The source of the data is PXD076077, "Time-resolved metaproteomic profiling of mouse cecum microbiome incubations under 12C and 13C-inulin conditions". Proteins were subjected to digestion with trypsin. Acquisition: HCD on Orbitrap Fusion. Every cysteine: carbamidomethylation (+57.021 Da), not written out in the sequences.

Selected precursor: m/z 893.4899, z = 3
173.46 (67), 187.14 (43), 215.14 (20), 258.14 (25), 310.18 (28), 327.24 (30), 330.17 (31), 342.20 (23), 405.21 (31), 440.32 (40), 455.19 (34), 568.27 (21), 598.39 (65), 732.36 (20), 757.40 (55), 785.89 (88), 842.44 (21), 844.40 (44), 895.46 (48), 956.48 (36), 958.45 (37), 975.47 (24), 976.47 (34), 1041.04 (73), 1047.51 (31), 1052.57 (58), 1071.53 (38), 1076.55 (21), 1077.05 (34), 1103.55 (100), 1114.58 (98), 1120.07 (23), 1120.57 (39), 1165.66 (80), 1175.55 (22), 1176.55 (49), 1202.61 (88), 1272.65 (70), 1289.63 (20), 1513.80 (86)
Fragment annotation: y7+ = 842.44, y8+ = 956.48, y9+ = 1103.55, y10+ = 1202.61, y13+ = 1513.80, y13++ = 757.40, y19++ = 1041.04, y20++ = 1076.55, y21++ = 1120.07, b3+ = 327.24, b4+ = 440.32, b6+ = 598.39, b11+ = 1052.57, b12+ = 1165.66, internal TI-CO = 187.14, internal TI = 215.14, internal PAGND = 455.19, internal PAGNDL = 568.27, y20++ iso1 = 1077.05, y21++ iso1 = 1120.57
Assignment: KVVISAPAGNDLPTIVFNTNHETLK
How sure: 90%
Monoisotopic mass: 2677.4439 Da | Matched intensity: 54% | Bond coverage: 10 of 24 | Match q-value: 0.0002 | Residues whose order the peaks leave open: K1-V3, P7-D11, P13-I15, T19-K25